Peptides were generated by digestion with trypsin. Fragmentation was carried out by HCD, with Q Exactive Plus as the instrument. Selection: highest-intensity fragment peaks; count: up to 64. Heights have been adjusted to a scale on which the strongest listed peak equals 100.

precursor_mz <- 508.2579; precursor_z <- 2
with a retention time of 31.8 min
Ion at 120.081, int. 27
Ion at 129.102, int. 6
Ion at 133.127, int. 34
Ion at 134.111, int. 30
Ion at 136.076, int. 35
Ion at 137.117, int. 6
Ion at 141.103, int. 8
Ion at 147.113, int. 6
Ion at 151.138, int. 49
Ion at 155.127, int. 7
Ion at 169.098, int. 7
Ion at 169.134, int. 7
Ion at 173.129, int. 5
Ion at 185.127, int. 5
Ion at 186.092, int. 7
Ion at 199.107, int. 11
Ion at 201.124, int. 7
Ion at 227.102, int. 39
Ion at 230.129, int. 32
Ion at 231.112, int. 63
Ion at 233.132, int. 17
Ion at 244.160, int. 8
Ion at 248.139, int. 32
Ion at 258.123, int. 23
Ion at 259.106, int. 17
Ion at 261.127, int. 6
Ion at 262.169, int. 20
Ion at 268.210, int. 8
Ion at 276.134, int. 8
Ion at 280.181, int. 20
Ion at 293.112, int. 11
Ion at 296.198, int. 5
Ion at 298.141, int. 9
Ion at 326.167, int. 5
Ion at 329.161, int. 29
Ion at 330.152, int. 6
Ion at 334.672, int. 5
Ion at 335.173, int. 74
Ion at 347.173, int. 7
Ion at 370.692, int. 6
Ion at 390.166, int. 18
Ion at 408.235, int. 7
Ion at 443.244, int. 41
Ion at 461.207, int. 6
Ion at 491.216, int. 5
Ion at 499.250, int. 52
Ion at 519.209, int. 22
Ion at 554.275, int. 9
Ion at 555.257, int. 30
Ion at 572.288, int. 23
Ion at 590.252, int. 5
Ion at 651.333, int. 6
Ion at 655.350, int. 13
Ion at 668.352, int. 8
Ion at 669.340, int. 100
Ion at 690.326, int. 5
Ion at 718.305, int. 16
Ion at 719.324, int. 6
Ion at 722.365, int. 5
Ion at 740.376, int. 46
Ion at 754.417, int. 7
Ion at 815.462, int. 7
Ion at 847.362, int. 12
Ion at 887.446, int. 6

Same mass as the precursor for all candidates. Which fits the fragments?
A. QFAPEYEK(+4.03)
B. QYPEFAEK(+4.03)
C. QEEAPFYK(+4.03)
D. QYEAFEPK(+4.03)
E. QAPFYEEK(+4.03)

A - QFAPEYEK(+4.03).

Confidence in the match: 0.99
Labelled peaks: 151.14 -> y1+, 280.18 -> y2+, 443.24 -> y3+, 572.29 -> y4+, 669.34 -> y5+, 335.17 -> y5++, 740.38 -> y6+, 370.69 -> y6++, 887.45 -> y7+, 276.13 -> b2+, 347.17 -> b3+, 133.13 -> y1-H2O+, 134.11 -> y1-NH3+, 262.17 -> y2-H2O+, 554.28 -> y4-H2O+, 651.33 -> y5-H2O+, 326.17 -> y5-H2O++, 722.37 -> y6-H2O+, 258.12 -> b2-H2O+, 259.11 -> b2-NH3+, 329.16 -> b3-H2O+, 555.26 -> b5-H2O+, 847.36 -> b7-H2O+, 248.14 -> a2+, 499.25 -> precursor-H2O++, 141.10 -> internal-AP-CO, 169.10 -> internal-AP, 199.11 -> internal-PE-CO, 227.10 -> internal-PE, 293.11 -> internal-EY, 298.14 -> internal-APE, 390.17 -> internal-PEY, 461.21 -> internal-APEY, 519.21 -> internal-PEYE, 120.08 -> Imm-F, 136.08 -> Imm-Y